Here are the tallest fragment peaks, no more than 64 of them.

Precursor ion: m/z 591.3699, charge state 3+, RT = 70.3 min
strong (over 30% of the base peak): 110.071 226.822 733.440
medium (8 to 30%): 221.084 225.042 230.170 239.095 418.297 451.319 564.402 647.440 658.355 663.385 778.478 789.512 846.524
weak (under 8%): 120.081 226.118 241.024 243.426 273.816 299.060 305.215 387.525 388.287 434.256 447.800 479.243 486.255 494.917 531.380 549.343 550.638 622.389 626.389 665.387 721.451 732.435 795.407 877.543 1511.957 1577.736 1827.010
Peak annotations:
* 110.071 = immonium H
* 305.215 = cleaved tag
* 418.297 = b1
* 451.319 = y1
* 531.380 = b2
* 564.402 = y2
* 733.440 = b4
* 789.512 = y4
* 846.524 = b5
Top hit: [TMTpro]-LISDLHPQLK[TMTpro]
Certainty: 99%
Modifications: a TMTpro tag on the N-terminus and a TMTpro tag on K10
Monoisotopic mass: 1771.0853 Da
Mass error: +1.4 ppm
Intensity explained: 34%
Cleavages seen: 7 of 9
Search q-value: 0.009
Neutral mass: 1771.088 Da
Order not fixed by the main ion series: S3-D4, P7-Q8

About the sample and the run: Digestion of the proteins employed trypsin. Spectra from Orbitrap Fusion Lumos.